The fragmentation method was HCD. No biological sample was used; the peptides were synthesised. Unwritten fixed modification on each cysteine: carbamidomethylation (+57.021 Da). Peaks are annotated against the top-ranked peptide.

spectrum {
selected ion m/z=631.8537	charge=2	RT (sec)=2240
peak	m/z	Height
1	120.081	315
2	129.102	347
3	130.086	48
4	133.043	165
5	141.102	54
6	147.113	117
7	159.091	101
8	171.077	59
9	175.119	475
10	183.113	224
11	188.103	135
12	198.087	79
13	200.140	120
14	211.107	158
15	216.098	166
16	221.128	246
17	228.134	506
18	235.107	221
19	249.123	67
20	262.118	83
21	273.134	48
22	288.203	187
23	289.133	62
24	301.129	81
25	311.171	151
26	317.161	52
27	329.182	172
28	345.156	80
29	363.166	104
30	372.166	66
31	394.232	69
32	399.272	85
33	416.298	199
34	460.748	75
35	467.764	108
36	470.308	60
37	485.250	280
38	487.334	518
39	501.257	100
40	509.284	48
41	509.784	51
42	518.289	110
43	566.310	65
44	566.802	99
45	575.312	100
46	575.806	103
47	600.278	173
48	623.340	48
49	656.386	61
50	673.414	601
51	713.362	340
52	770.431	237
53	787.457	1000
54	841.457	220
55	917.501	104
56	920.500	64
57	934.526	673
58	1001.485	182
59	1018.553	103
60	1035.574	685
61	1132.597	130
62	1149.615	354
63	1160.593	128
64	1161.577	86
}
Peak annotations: Imm-F at 120.081 | Imm-W at 159.091 | y_1+ at 175.119 | internal-NT-CO at 188.103 | internal-NT-H2O at 198.087 | a_2+ at 200.140 | b_2-NH3+ at 211.107 | internal-NT at 216.098 | internal-TF-CO at 221.128 | b_2+ at 228.134 | internal-TF at 249.123 | internal-FN at 262.118 | internal-NW-CO at 273.134 | y_2+ at 288.203 | internal-NW at 301.129 | b_3-H2O+ at 311.171 | b_3+ at 329.182 | internal-NTF-H2O at 345.156 | internal-NTF at 363.166 | internal-NWA at 372.166 | y_6++ at 394.232 | y_3-NH3+ at 399.272 | y_3+ at 416.298 | y_7++ at 467.764 | y_4-NH3+ at 470.308 | y_4+ at 487.334 | y_8-H2O++ at 509.284 | y_8-H2O++ isotope at 509.784 | y_8++ at 518.289 | y_9-H2O++ at 566.310 | y_9-NH3++ at 566.802 | y_9++ at 575.312 | prec-NH3++ at 623.340 | y_5-NH3+ at 656.386 | y_5+ at 673.414 | y_6-NH3+ at 770.431 | y_6+ at 787.457 | y_7-NH3+ at 917.501 | y_7+ at 934.526 | y_8-NH3+ at 1018.553 | y_8+ at 1035.574 | y_9-NH3+ at 1132.597 | y_9+ at 1149.615
Plausible peptides: {"INTFNWAKIR": "confident"}
Theoretical neutral mass: 1261.6931 Da